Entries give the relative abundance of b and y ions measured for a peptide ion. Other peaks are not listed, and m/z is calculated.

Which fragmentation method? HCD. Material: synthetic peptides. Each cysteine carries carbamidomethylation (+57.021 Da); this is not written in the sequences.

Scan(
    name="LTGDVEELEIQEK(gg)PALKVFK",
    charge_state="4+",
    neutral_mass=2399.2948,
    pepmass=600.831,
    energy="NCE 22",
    masses=[147.11,197.13,215.14,387.19,393.25,401.76,434.59,472.29,486.26,515.30,522.83,552.99,587.35,615.30,639.02,651.38,672.05,707.92,710.39,729.39,744.34,763.08,772.45,802.52,828.99,857.43,893.51,958.03,986.47,1007.56,1065.08,1099.55],
    heights=[1,2,41,3,2,4,4,25,8,5,11,9,25,10,3,61,13,56,5,100,29,55,50,9,22,12,22,22,26,4,2,2],
    assignment=["y(1)","y(3)^2","b(2)","b(4)","y(3)","y(7)^2","y(10)^3","y(11)^3","b(5)","y(12)^3","y(8)^2","y(13)^3","y(9)^2","b(6)","y(15)^3","y(10)^2","y(16)^3","y(11)^2","y(17)^3","y(18)^3","b(7)","y(19)^3","y(12)^2","y(7)","y(13)^2","b(8)","y(14)^2","y(15)^2","b(9)","y(16)^2","y(17)^2","b(10)"]
)

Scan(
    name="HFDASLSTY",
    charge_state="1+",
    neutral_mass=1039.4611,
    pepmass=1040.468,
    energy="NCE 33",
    masses=[285.13,400.16,471.20,558.23,671.31,758.35,859.39],
    heights=[100,59,71,56,39,21,14],
    assignment=["b(2)","b(3)","b(4)","b(5)","b(6)","b(7)","b(8)"]
)

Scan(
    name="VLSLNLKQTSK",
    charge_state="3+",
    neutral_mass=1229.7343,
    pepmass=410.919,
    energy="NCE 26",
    masses=[147.11,213.16,234.14,335.19,409.74,463.25,466.28,509.80,566.34,591.35,704.43,818.47,931.56],
    heights=[2,7,2,2,8,3,7,100,53,6,4,9,1],
    assignment=["y(1)","b(2)","y(2)","y(3)","y(7)^2","y(4)","y(8)^2","y(9)^2","y(10)^2","y(5)","y(6)","y(7)","y(8)"]
)

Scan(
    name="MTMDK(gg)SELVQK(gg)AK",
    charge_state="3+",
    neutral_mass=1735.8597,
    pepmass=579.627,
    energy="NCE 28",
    masses=[147.11,218.15,233.10,294.68,344.21,400.75,460.29,525.73,588.35,629.86,687.41,721.30,752.89,800.50,803.42,937.38,1016.57,1050.46],
    heights=[25,17,42,6,6,6,31,6,100,24,71,7,93,31,90,24,22,21],
    assignment=["y(1)","y(2)","b(2)","y(4)^2","y(5)^2","y(6)^2","y(3)","b(8)^2","y(4)","y(9)^2","y(5)","b(5)","y(11)^2","y(6)","y(12)^2","b(7)","y(8)","b(8)"]
)

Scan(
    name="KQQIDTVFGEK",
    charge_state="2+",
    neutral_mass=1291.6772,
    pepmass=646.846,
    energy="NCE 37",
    masses=[147.11,257.16,276.16,333.18,385.22,480.25,498.30,573.79,579.31,613.33,680.36,714.38,795.39,813.45,908.47,1036.53,1146.58,1164.59],
    heights=[47,25,15,73,12,100,5,12,18,7,27,7,30,8,20,15,5,7],
    assignment=["y(1)","b(2)","y(2)","y(3)","b(3)","y(4)","b(4)","b(10)^2","y(5)","b(5)","y(6)","b(6)","y(7)","b(7)","y(8)","y(9)","b(10)","y(10)"]
)

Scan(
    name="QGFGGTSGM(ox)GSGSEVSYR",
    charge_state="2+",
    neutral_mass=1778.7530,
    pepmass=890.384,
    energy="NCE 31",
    masses=[175.12,186.09,333.16,338.18,425.21,524.28,653.33,692.30,740.36,797.38,797.84,884.41,941.43,1088.47,1145.49,1232.52,1333.57,1390.59,1447.61],
    heights=[29,15,28,28,92,37,15,5,14,54,6,39,100,19,41,34,15,13,18],
    assignment=["y(1)","b(2)","b(3)","y(2)","y(3)","y(4)","y(5)","b(8)","y(6)","y(7)","y(16)^2","y(8)","y(9)","y(10)","y(11)","y(12)","y(13)","y(14)","y(15)"]
)

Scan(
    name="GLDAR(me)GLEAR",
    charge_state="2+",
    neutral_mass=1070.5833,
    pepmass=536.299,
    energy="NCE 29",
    masses=[171.11,175.12,246.16,286.14,393.73,451.25,527.29,545.30,697.40,826.44,897.48],
    heights=[2,7,43,3,100,2,8,9,2,38,6],
    assignment=["b(2)","y(1)","y(2)","b(3)","y(7)^2","y(8)^2","b(5)","y(5)","b(7)","b(8)","b(9)"]
)

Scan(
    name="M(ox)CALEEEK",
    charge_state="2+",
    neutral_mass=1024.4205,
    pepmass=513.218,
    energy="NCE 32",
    masses=[147.11,276.16,308.07,379.11,405.20,439.70,492.19,534.24,621.24,647.32,718.36,750.28,878.39],
    heights=[43,48,49,37,26,5,9,50,5,78,100,3,33],
    assignment=["y(1)","y(2)","b(2)","b(3)","y(3)","y(7)^2","b(4)","y(4)","b(5)","y(5)","y(6)","b(6)","y(7)"]
)

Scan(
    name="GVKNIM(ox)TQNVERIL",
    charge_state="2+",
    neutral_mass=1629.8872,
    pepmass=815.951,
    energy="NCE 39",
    masses=[132.10,157.10,245.19,285.19,399.24,401.29,512.32,530.33,615.81,629.40,737.91,743.44,871.50,972.55,1101.57,1119.58,1232.67,1346.71,1474.80],
    heights=[4,19,6,19,88,77,21,35,4,29,4,46,56,100,4,21,10,13,2],
    assignment=["y(1)","b(2)","y(2)","b(3)","b(4)","y(3)","b(5)","y(4)","b(11)^2","y(5)","y(12)^2","y(6)","y(7)","y(8)","b(10)","y(9)","y(10)","y(11)","y(12)"]
)

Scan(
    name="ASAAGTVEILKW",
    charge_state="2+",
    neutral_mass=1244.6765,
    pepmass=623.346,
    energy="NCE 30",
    masses=[159.08,205.10,230.11,301.15,333.19,358.17,446.28,459.22,544.31,558.29,559.36,687.33,688.40,787.47,800.41,888.52,913.50,945.54,1016.58,1087.61,1174.65],
    heights=[49,51,52,34,100,7,38,5,2,3,18,8,30,23,7,16,3,69,36,18,3],
    assignment=["b(2)","y(1)","b(3)","b(4)","y(2)","b(5)","y(3)","b(6)","y(10)^2","b(7)","y(4)","b(8)","y(5)","y(6)","b(9)","y(7)","b(10)","y(8)","y(9)","y(10)","y(11)"]
)

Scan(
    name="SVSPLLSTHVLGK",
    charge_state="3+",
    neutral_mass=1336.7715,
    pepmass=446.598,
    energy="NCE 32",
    masses=[147.11,159.11,187.11,204.13,274.14,317.22,327.70,371.22,416.29,427.76,484.30,532.83,553.35,576.34,654.39,741.43,854.51,967.59],
    heights=[11,100,25,12,4,9,1,4,6,5,4,9,5,4,4,24,22,10],
    assignment=["y(1)","y(3)^2","b(2)","y(2)","b(3)","y(3)","y(6)^2","y(7)^2","y(4)","y(8)^2","y(9)^2","y(10)^2","y(5)","y(11)^2","y(6)","y(7)","y(8)","y(9)"]
)

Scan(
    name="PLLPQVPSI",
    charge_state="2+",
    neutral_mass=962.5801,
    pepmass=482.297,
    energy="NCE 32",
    masses=[132.10,211.14,219.13,316.19,324.23,415.26,549.34,648.41],
    heights=[11,41,27,100,27,5,38,35],
    assignment=["y(1)","b(2)","y(2)","y(3)","b(3)","y(4)","b(5)","b(6)"]
)